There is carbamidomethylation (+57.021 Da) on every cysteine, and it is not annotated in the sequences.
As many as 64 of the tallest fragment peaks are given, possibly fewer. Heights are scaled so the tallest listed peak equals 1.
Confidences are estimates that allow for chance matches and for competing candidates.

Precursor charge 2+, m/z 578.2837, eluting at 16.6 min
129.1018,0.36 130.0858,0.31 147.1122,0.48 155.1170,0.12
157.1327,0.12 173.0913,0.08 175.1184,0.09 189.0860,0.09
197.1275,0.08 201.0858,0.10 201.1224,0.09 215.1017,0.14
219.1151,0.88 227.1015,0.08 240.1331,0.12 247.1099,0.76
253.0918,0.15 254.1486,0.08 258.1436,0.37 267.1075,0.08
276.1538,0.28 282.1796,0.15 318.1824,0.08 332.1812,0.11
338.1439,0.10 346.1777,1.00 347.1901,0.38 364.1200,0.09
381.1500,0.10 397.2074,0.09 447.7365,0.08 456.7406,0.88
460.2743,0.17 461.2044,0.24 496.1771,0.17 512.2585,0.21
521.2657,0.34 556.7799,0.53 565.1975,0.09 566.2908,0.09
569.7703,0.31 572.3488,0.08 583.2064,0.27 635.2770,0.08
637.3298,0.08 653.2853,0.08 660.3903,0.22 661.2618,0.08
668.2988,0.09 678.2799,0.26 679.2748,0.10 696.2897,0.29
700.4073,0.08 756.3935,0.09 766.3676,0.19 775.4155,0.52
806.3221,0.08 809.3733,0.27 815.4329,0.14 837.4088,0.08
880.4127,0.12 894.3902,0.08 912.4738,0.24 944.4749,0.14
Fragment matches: 147.11 is y1; 276.15 is y2; 347.19 is y3; 460.27 is y4; 660.39 is y6; 775.42 is y7; 912.47 is y8; 456.74 is y8++; 521.27 is y9++; 381.15 is b3; 496.18 is b4; 583.21 is b5; 696.29 is b6; 809.37 is b7; 880.41 is b8; 129.10 is y1-H2O; 130.09 is y1-NH3; 258.14 is y2-H2O; 447.74 is y8-H2O++; 512.26 is y9-H2O++; 565.20 is b5-H2O; 678.28 is b6-H2O; 668.30 is a6; 569.77 is prec-NH3++; 173.09 is int(AE-CO); 201.09 is int(AE); 201.12 is int(SI); 253.09 is int(HD); 267.11 is int(EH)
Candidate sequences:
  [+43.0058]-AEHDSILAEK (99%)
Molecular formula: C48H78N14O19; Calculated monoisotopic mass: 1154.5568 Da; Error: -3.4 ppm; Explained intensity: 53%; Protein match: Threonine--tRNA ligase 1, cytoplasmic (TARS1, P26639); Position in protein: 66-75; Protein's organism: Homo sapiens; Precursor neutral mass: 1154.553 Da; Order taken from the database: none

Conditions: Species sampled: Homo sapiens. Experimental condition: run type: fraction series; strain: HEK293; material: cells; dose: 1 mg peptide; fraction: 01. Protein digestion was performed with trypsin. Note that fragmentation was by HCD.